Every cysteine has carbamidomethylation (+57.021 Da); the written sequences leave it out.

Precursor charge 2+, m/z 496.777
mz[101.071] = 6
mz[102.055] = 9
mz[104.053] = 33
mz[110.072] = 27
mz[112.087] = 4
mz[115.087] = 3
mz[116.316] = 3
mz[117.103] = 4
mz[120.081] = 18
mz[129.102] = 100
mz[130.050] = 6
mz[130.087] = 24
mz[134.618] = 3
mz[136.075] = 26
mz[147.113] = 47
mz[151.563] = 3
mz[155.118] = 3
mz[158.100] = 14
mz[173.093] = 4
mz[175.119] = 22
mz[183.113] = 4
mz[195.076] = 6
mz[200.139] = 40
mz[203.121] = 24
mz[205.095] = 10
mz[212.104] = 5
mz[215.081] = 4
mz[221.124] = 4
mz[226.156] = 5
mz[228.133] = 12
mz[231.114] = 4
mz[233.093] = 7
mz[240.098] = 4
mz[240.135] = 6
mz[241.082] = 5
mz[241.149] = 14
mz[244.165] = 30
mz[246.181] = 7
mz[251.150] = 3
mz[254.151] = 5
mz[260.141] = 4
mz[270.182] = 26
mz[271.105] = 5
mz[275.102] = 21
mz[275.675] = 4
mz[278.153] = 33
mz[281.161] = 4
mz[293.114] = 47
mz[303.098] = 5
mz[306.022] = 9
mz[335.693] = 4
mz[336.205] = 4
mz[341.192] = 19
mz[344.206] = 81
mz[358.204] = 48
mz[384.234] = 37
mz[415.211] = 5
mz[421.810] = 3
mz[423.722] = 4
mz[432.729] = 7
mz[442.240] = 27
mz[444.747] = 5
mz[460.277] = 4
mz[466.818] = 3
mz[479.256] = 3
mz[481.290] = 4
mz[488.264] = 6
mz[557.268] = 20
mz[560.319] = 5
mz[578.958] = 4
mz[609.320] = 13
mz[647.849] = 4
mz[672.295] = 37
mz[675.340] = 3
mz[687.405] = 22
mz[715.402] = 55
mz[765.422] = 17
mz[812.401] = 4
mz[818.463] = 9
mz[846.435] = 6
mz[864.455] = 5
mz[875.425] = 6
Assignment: NIRPPHMK
Match confidence: high
Elemental formula: C43H73N15O10S | Theoretical neutral mass: 991.5386 Da | Bonds covered: 6 of 7 | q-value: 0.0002 | From protein: Cocaine esterase (CES2, O00748) | Residues: 447-454 | Protein's organism: Homo sapiens | Precursor neutral mass: 991.539 Da
Peak assignments: y1 at 147.113 | y2 at 278.153 | y3 at 415.211 | y5 at 609.320 | y6 at 765.422 | b2 at 228.133 | b3 at 384.234 | b4 at 481.290 | b4++ at 241.149 | b6 at 715.402 | b6++ at 358.204 | b7 at 846.435 | b7++ at 423.722 | y1-H2O at 129.102 | y1-NH3 at 130.087 | y2-H2O at 260.141 | b5-NH3++ at 281.161 | a2 at 200.139 | a6 at 687.405 | p-NH3++ at 488.264 | imm. M at 104.053 | imm. H at 110.072 | imm. R-NH3 at 112.087

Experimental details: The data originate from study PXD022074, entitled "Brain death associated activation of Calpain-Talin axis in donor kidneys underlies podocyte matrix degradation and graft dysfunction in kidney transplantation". The biological source of the sample is Homo sapiens. Experimental condition: run type: fraction series; material: kidney cortex biopsy, pooled; fraction: gel slice 12. Digestion of the proteins employed trypsin. Spectrometer: Q Exactive HF.